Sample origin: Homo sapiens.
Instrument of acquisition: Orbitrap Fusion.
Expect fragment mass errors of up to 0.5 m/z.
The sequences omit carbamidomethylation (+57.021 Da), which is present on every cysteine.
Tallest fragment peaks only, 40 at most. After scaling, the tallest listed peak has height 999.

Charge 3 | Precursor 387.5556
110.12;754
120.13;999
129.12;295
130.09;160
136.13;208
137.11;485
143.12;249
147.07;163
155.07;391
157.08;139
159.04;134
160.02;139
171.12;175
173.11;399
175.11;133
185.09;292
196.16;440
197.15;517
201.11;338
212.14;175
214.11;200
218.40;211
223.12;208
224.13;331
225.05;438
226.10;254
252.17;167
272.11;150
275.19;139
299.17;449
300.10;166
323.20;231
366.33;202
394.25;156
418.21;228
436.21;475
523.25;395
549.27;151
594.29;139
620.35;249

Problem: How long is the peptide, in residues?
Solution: 11 amino acid residues.

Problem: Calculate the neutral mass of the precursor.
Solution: The m/z less the proton mass (1.00728), all multiplied by 3, is 1159.645 Da.

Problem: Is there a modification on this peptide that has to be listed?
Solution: Yes. To be listed: a heavy SILAC label on K11.

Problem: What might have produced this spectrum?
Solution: QLVAEAIHSGK[Label:13C(6)15N(2)]
Estimated probability: 99%

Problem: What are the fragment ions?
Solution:
ion	m/z
immonium H	110.12
y1-H2O	137.11
y4	436.21
y3	299.17
y1	155.07
b2-H2O	224.13
y6	620.35
b3-H2O	323.20
y4-H2O	418.21
a2	214.11
y2	212.14
b4-H2O	394.25
y5	549.27
y5^2+	275.19

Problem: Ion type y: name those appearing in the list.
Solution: y1, y2, y3, y4, y5 and y6.

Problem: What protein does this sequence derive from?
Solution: Kanadaptin (SLC4A1AP, Q9BWU0), residues 358 to 368.

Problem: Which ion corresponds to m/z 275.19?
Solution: That peak, m/z 275.19, is y5^2+: the last 5 residues (IHSGK), charge 2+.